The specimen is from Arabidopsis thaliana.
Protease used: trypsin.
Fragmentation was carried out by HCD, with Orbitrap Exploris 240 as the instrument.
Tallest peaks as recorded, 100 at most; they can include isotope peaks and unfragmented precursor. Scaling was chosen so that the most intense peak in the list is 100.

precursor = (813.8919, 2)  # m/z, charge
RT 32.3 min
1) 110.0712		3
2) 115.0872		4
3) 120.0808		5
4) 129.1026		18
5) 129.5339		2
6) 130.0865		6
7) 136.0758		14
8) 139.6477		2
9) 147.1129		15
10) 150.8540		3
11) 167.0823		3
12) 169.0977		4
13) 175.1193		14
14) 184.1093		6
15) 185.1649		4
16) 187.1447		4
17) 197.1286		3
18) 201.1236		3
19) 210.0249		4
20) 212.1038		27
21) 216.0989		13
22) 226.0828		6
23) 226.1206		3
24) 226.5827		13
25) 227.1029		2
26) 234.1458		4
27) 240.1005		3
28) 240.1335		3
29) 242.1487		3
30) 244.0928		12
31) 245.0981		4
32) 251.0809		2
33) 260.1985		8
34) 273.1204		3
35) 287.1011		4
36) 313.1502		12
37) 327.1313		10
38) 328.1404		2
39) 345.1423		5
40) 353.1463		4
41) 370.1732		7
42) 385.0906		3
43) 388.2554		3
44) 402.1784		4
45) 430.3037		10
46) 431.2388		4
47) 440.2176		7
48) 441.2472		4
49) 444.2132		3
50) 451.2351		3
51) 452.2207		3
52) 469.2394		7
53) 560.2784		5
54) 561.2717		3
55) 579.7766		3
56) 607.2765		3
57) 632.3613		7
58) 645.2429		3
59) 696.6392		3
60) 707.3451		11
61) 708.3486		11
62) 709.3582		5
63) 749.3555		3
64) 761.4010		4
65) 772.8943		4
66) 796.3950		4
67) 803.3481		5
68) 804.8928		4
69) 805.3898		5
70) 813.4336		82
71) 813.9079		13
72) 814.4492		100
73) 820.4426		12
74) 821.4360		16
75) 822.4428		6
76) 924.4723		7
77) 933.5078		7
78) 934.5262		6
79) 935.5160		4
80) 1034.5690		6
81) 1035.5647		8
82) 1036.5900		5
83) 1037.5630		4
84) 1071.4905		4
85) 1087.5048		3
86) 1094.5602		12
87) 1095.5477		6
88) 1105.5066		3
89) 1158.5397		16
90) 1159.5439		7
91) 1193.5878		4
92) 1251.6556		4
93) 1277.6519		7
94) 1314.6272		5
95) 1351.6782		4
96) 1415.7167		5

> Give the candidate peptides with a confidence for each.
PNTGVSM[Oxidation]YESDGIIK [99%]

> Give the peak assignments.
129.1026 [y1-18], 130.0865 [y1-17], 136.0758 [imm Y], 147.1129 [y1], 184.1093 [a2], 212.1038 [b2], 260.1985 [y2], 273.1204 [internal-NTG], 313.1502 [b3], 353.1463 [b4-17], 370.1732 [b4], 430.3037 [y4], 441.2472 [a5], 451.2351 [b5-18], 452.2207 [b5-17], 469.2394 [b5], 579.7766 [y10^2], 632.3613 [y6], 761.4010 [y7], 804.8928 [precursor-18^2], 805.3898 [precursor-17^2], 924.4723 [y8], 1071.4905 [y9], 1158.5397 [y10], 1159.5439 [y10 isotope], 1314.6272 [y12], 1351.6782 [y13-64]

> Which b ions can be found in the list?
b2, b3, b4 and b5.

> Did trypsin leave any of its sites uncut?
None present.

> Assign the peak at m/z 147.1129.
m/z 147.1129 is assigned as y1, that is, the last residue (K), charge 1+.

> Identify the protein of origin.
GST N-terminal domain-containing protein (Q8LAP7), residues 199 to 213 (not unique: other genes encoding it, 3).